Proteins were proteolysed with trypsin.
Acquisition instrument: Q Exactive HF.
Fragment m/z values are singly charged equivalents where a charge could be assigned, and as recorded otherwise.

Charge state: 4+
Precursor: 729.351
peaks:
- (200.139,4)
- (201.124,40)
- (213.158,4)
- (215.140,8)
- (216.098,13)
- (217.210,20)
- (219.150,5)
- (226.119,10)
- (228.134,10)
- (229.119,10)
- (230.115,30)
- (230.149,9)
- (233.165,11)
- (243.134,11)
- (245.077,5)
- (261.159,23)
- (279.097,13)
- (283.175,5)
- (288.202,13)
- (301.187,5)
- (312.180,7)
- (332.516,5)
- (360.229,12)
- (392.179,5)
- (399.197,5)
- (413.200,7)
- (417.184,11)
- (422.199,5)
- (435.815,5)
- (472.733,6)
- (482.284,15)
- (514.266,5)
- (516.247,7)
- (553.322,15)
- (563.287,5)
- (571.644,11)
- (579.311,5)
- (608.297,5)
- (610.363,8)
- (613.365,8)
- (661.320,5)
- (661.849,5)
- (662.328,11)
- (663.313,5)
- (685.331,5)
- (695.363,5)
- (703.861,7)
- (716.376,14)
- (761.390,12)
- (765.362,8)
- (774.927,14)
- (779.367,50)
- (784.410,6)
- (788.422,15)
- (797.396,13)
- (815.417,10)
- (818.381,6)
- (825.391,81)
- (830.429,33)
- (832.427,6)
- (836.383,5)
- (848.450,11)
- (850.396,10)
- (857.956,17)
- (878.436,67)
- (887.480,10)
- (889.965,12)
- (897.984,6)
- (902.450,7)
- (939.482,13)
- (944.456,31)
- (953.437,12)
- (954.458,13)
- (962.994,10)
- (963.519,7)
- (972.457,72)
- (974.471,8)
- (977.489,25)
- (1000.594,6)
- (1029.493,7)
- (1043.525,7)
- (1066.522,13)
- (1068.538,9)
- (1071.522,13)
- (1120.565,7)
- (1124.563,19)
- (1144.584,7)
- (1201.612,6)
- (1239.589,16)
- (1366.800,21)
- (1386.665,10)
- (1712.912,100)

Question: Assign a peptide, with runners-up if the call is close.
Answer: {"TRYPSGYFVQNTNFDFFNYAGIHR": 0.99}

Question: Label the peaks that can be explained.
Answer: 825.391 [b7+]; 972.457 [b8+]; 830.429 [y7+]; 977.489 [y8+]; 1124.563 [y9+]; 1239.589 [y10+]; 553.322 [y5+]; 482.284 [y4+]; 716.376 [y6+]; 797.396 [a7+]; 954.458 [b8-H2O+]; 1071.522 [b9+]; 662.328 [b6+]; 1386.665 [y11+]; 312.180 [y2+]; 413.200 [b7++]

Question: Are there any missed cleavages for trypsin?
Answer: 1, namely after R2.